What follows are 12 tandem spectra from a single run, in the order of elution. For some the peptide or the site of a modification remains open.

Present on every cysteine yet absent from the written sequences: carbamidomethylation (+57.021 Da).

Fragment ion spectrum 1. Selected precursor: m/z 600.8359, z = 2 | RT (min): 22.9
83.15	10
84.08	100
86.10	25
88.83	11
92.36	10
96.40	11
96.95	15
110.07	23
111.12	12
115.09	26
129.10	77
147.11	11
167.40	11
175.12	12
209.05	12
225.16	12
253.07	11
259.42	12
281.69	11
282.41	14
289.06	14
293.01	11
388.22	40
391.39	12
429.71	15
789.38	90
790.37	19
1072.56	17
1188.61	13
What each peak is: 175.12 = y1; 789.38 = y8; 1072.56 = y11; 225.16 = b2-NH3; 84.08 = immonium K-NH3; 86.10 = immonium L/I
Ranking:
  KLGLPSTGNASR [0.90]
Calculated mass: 1199.6622 Da | Precursor error: -4.2 ppm | Cleavages seen: 3 of 11 | Precursor neutral mass: 1199.657 Da

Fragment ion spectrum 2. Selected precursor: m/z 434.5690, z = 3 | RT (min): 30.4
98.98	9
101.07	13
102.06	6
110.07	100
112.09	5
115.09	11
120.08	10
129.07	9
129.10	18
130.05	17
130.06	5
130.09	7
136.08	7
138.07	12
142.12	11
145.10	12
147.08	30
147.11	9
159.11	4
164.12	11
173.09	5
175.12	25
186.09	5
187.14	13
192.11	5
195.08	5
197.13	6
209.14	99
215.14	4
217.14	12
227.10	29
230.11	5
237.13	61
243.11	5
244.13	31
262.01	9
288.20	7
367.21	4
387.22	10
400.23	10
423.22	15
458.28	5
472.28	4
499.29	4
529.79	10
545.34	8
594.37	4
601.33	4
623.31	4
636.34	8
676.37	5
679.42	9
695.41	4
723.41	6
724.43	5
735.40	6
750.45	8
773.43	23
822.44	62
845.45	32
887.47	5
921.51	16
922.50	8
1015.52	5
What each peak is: 147.08 = y1; 244.13 = y2; 822.44 = y7; 237.13 = b2; 367.21 = b7^2; 472.28 = b9^2; 529.79 = b10^2; 129.07 = y1-H2O; 130.05 = y1-NH3; 227.10 = y2-NH3; 209.14 = a2; 400.23 = internal SVGR; 423.22 = internal PPLD; 101.07 = immonium Q; 110.07 = immonium H; 112.09 = immonium R-NH3
Ranking:
  HVSVGRPPLDPQ [0.99]
Calculated mass: 1300.6888 Da | Precursor error: -2.8 ppm | Cleavages seen: 6 of 11 | Precursor neutral mass: 1300.685 Da

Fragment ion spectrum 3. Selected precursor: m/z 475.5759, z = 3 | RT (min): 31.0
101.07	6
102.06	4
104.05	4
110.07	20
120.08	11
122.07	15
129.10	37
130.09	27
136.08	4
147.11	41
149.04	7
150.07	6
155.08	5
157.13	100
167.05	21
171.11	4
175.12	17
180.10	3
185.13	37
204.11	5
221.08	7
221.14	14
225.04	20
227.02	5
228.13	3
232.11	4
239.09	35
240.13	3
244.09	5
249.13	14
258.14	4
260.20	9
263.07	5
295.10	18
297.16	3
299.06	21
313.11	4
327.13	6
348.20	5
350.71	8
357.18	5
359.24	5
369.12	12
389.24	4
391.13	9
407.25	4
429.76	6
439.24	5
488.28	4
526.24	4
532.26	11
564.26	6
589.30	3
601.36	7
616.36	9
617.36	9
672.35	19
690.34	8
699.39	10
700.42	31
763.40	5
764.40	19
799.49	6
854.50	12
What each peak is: 147.11 = y1; 389.24 = y3; 672.35 = y6; 564.26 = y11^2; 185.13 = b2; 129.10 = y1-H2O; 130.09 = y1-NH3; 258.14 = y2-H2O; 532.26 = y11-CH4SO^2; 157.13 = a2; 228.13 = internal LGG; 102.06 = immonium E; 104.05 = immonium M; 110.07 = immonium H
Ranking:
  IALGGM(ox)GHPADLEK [0.90]
Calculated mass: 1423.7130 Da | Precursor error: -5.0 ppm | Cleavages seen: 5 of 13 | Precursor neutral mass: 1423.706 Da

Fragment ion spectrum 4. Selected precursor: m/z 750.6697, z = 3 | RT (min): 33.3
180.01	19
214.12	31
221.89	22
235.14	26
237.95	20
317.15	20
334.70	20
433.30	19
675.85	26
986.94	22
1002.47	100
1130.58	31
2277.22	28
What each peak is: 1002.47 = y8; 1130.58 = y9; 214.12 = b3
Ranking:
  GGVYDGATDM(ox)HKPMSHEFVR [0.60]
Precursor neutral mass: 2248.987 Da

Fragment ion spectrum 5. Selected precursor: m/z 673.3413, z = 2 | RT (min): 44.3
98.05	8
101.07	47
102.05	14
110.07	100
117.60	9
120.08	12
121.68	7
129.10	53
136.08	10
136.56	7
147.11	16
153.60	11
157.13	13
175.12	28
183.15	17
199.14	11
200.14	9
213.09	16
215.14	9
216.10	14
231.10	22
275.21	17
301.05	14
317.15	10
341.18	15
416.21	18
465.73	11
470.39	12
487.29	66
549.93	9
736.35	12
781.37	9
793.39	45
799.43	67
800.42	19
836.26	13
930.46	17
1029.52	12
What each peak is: 175.12 = y1; 799.43 = y7; 930.46 = y8; 1029.52 = y9; 317.15 = b3; 416.21 = b4; 101.07 = immonium Q; 102.05 = immonium E
Ranking:
  TSQVMPTPESLR [0.90]
Calculated mass: 1344.6708 Da | Precursor error: -2.0 ppm | Cleavages seen: 4 of 11 | Precursor neutral mass: 1344.668 Da

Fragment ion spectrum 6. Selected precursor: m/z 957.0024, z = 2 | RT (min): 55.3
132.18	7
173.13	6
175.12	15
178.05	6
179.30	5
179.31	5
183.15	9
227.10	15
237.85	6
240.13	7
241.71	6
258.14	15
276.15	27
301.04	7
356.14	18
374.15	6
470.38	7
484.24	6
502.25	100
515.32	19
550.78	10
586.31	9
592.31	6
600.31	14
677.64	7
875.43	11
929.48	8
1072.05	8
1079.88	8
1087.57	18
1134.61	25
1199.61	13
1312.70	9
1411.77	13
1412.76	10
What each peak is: 276.15 = y2; 502.25 = y4; 929.48 = b9; 550.78 = b11^2; 1199.61 = b12; 600.31 = b12^2; 1312.70 = b13; 1411.77 = b14; 258.14 = y2-H2O; 484.24 = y4-H2O; 875.43 = b17-NH3^2; 183.15 = a2; 227.10 = internal PE; 356.14 = internal PEE
Ranking:
  LPNPGEAHINGVIVPEEK [0.90]
Calculated mass: 1912.0054 Da | Precursor error: -7.9 ppm | Cleavages seen: 6 of 17 | Precursor neutral mass: 1911.990 Da

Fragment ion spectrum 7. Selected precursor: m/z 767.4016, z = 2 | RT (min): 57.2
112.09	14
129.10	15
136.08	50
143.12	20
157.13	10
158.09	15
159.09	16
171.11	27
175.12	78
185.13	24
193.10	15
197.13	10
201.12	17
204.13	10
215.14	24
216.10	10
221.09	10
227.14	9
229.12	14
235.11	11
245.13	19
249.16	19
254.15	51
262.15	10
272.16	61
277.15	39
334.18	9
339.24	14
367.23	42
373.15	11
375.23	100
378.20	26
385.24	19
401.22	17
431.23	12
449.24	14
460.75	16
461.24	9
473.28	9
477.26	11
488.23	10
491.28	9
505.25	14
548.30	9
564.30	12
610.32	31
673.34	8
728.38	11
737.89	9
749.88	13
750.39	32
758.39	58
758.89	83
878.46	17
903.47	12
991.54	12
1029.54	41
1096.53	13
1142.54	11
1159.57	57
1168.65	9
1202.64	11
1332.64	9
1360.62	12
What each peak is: 175.12 = y1; 262.15 = y2; 375.23 = y3; 1029.54 = y9; 505.25 = b4; 1159.57 = b10; 245.13 = y2-NH3; 1168.65 = y10-NH3; 488.23 = b4-NH3; 1142.54 = b10-NH3; 158.09 = a2; 758.39 = p-H2O^2; 758.89 = p-NH3^2; 112.09 = immonium R-NH3; 136.08 = immonium Y
Ranking:
  QGYRPSELLDLSR [0.90]
Calculated mass: 1532.7947 Da | Precursor error: -3.9 ppm | Cleavages seen: 4 of 12 | Precursor neutral mass: 1532.789 Da

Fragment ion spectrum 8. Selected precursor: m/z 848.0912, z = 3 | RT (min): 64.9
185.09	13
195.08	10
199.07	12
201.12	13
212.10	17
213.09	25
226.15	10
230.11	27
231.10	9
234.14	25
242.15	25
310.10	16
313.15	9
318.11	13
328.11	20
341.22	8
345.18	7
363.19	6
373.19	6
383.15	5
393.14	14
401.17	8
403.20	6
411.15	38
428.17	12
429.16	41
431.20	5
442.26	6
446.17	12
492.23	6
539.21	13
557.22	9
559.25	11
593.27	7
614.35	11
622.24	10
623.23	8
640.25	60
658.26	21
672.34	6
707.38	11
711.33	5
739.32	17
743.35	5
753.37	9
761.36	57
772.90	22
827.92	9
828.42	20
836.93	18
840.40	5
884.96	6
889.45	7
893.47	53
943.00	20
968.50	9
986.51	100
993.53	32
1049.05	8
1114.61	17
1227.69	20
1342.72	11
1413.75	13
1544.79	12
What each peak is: 234.14 = y2; 363.19 = y3; 492.23 = y4; 593.27 = y5; 761.36 = y7; 889.45 = y8; 986.51 = y9; 1114.61 = y10; 1227.69 = y11; 614.35 = y11^2; 1342.72 = y12; 1413.75 = y13; 707.38 = y13^2; 1544.79 = y14; 772.90 = y14^2; 836.93 = y15^2; 893.47 = y16^2; 943.00 = y17^2; 993.53 = y18^2; 199.07 = b2; 328.11 = b3; 429.16 = b4; 557.22 = b5; 658.26 = b6; 345.18 = y3-H2O; 743.35 = y7-H2O; 968.50 = y9-H2O; 827.92 = y15-H2O^2; 828.42 = y15-NH3^2; 884.96 = y16-NH3^2; 1049.05 = y19-NH3^2; 310.10 = b3-H2O; 411.15 = b4-H2O; 539.21 = b5-H2O; 640.25 = b6-H2O; 739.32 = b7-H2O; 401.17 = a4; 201.12 = internal TV; 212.10 = internal TQ-H2O; 213.09 = internal ET-H2O; 226.15 = internal KP; 230.11 = internal TQ; 231.10 = internal ET; 242.15 = internal LQ; 318.11 = internal MAD; 341.22 = internal VLQ; 373.19 = internal LQM; 442.26 = internal QTVL
Ranking:
  (pyro)-QSETQTVLQMADLKPKPATEESK [0.99]
Calculated mass: 2541.2632 Da | Precursor error: -4.5 ppm | Cleavages seen: 19 of 22 | Precursor neutral mass: 2541.252 Da

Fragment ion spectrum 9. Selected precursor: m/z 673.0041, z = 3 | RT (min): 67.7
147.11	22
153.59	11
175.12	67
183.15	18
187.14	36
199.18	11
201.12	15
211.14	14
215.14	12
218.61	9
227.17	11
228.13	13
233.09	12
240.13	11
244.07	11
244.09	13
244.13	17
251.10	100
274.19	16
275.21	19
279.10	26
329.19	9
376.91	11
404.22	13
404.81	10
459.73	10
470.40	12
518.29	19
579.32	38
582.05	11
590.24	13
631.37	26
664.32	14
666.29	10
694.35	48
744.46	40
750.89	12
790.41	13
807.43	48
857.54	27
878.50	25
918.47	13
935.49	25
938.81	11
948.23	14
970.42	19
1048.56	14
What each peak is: 175.12 = y1; 579.32 = y4; 694.35 = y5; 807.43 = y6; 404.22 = y6^2; 935.49 = y7; 279.10 = b2; 790.41 = y6-NH3; 918.47 = y7-NH3; 459.73 = y7-NH3^2; 251.10 = a2; 228.13 = internal NI; 244.13 = internal DK
Ranking:
  DYADKYVNIQLDEFKR [0.90]
Calculated mass: 2015.9953 Da | Precursor error: -2.4 ppm | Cleavages seen: 6 of 15 | Precursor neutral mass: 2015.990 Da

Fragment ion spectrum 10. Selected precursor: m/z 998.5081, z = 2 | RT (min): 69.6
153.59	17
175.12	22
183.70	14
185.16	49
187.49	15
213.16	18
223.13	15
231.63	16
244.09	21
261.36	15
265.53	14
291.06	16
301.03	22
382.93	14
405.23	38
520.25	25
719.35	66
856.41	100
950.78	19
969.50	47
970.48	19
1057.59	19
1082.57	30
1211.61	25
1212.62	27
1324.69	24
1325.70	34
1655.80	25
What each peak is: 175.12 = y1; 405.23 = y3; 520.25 = y4; 719.35 = y6; 856.41 = y7; 969.50 = y8; 1082.57 = y9; 1211.61 = y10; 1324.69 = y11; 1655.80 = y14; 213.16 = b2; 185.16 = a2; 244.09 = internal QD; 1212.62 = y10 isotope; 1325.70 = y11 isotope
Ranking:
  VIQDSELELIHAQDVMR [0.99]
Calculated mass: 1995.0095 Da | Precursor error: -3.9 ppm | Cleavages seen: 11 of 16 | Precursor neutral mass: 1995.002 Da

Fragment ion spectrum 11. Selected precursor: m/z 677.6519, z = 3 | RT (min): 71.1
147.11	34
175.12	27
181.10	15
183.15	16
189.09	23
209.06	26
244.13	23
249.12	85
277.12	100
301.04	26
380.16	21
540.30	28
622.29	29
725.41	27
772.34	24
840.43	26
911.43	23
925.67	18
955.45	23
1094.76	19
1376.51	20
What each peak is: 175.12 = y1; 540.30 = y4; 725.41 = y6; 840.43 = y7; 955.45 = y8; 277.12 = b2; 772.34 = b7-NH3; 249.12 = a2
Ranking:
  FEVLGQDGETDDGKAFFR [0.90]
Calculated mass: 2029.9381 Da | Precursor error: -2.1 ppm | Cleavages seen: 6 of 17 | Precursor neutral mass: 2029.934 Da

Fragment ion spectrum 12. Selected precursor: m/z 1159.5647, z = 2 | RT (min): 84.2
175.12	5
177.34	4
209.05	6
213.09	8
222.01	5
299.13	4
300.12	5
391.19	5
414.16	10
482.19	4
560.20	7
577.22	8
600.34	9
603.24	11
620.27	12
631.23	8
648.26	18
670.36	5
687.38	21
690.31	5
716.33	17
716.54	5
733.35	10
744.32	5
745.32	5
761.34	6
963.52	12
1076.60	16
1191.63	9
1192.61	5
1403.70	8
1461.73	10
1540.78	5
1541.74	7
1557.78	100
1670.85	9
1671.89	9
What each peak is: 175.12 = y1; 600.34 = y5; 687.38 = y6; 963.52 = y8; 1076.60 = y9; 1191.63 = y10; 1403.70 = y12; 1557.78 = y14; 1670.85 = y15; 648.26 = b6; 761.34 = b7; 631.23 = b6-NH3; 744.32 = b7-NH3; 620.27 = a6; 733.35 = a7; 213.09 = internal PD; 300.12 = internal PDS; 414.16 = internal PDSN; 482.19 = internal PGPDD; 690.31 = internal PDSNYL
Ranking:
  APDSNYLPGPDDIYISPSQIR [0.90]
Calculated mass: 2317.1226 Da | Precursor error: -3.4 ppm | Cleavages seen: 9 of 20 | Precursor neutral mass: 2317.115 Da

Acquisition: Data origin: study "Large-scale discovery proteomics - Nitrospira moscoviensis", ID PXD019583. Sample source (organism): Nitrospira moscoviensis. Recorded for this sample: run type: fraction series; strain: M-1; genome: NZ_CP011801.1; material: cells; medium: NOB mineral salts medium with nitrite; setting: membrane bioreactor, steady state; extract: soluble protein fraction, high pH reversed-phase fractionated; fraction: high pH fraction 4. The proteins underwent trypsin digestion. The mass spectrometer was Q Exactive.